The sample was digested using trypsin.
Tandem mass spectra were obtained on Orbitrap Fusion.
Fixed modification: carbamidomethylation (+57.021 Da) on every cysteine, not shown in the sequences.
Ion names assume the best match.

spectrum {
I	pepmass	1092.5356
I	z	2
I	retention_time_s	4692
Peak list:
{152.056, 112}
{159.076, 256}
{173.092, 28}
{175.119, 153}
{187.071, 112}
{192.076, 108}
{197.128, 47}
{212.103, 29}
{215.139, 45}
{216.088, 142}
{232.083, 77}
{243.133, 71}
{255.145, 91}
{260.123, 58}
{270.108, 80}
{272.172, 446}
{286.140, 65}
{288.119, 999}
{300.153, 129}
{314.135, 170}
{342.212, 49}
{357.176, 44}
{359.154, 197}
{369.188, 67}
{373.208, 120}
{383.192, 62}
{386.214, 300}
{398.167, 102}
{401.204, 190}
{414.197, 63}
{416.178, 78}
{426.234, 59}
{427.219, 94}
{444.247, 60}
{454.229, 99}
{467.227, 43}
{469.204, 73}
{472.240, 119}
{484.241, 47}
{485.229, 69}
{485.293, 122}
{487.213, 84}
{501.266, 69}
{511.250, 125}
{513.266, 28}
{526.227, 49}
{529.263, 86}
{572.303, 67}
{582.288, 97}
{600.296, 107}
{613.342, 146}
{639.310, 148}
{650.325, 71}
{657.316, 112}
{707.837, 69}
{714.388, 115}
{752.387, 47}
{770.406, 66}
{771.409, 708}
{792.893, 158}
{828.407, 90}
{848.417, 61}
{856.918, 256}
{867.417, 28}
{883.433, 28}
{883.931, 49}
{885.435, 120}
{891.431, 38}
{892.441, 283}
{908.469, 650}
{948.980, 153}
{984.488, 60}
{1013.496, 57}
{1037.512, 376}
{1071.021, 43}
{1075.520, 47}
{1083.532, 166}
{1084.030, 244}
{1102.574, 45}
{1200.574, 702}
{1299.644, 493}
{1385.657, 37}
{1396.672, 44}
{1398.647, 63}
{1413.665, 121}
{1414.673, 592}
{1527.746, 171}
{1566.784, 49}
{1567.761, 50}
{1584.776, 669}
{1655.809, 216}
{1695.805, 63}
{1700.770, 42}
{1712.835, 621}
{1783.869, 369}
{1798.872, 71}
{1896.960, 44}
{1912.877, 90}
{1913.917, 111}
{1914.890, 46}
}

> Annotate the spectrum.
159.076 = b2 | 175.119 = y1 | 187.071 = int. GE | 212.103 = int. NP | 215.139 = int. EI-28 | 243.133 = int. EI | 255.145 = y2-17 | 260.123 = a3 | 270.108 = b3-18 | 272.172 = y2 | 286.140 = int. GLD | 288.119 = b3 | 300.153 = int. GEI | 357.176 = int. AGLD | 369.188 = y3-17 | 373.208 = a4 | 383.192 = b4-18 | 386.214 = y3 | 401.204 = b4 | 444.247 = a5 | 454.229 = b5-18 | 472.240 = b5 | 501.266 = a6 | 511.250 = b6-18 | 529.263 = b6 | 572.303 = a7 | 582.288 = b7-18 | 600.296 = b7 | 613.342 = y5 | 639.310 = b8-18 | 650.325 = y11^2 | 657.316 = b8 | 707.837 = y12^2 | 714.388 = y6 | 752.387 = b9-18 | 770.406 = b9 | 771.409 = y7 | 792.893 = y14^2 | 828.407 = y15^2 | 848.417 = y16-17^2 | 856.918 = y16^2 | 867.417 = b10-18 | 883.433 = y17-18^2 | 883.931 = y17-17^2 | 885.435 = b10 | 891.431 = y8-17 | 892.441 = y17^2 | 908.469 = y8 | 948.980 = y18^2 | 984.488 = b11 | 1013.496 = y19^2 | 1037.512 = y9 | 1083.532 = precursor-18^2 | 1084.030 = precursor-17^2 | 1200.574 = y10 | 1299.644 = y11 | 1396.672 = y12-18 | 1413.665 = b14 | 1414.673 = y12 | 1527.746 = y13 | 1566.784 = y14-18 | 1567.761 = y14-17 | 1584.776 = y14 | 1655.809 = y15 | 1695.805 = y16-17 | 1712.835 = y16 | 1783.869 = y17 | 1798.872 = b18 | 1896.960 = y18 | 1912.877 = b19

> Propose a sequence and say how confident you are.
TGEIAGAGLDVYEHGTQVNPR
Match probability: 99%

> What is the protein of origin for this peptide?
D-isomer specific 2-hydroxyacid dehydrogenase family protein (SPO0632, Q5LVR8, Ruegeria pomeroyi), residues 258 to 278.

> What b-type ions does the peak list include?
b2, b3, b4, b5, b6, b7, b8, b9, b10, b11, b14, b18 and b19.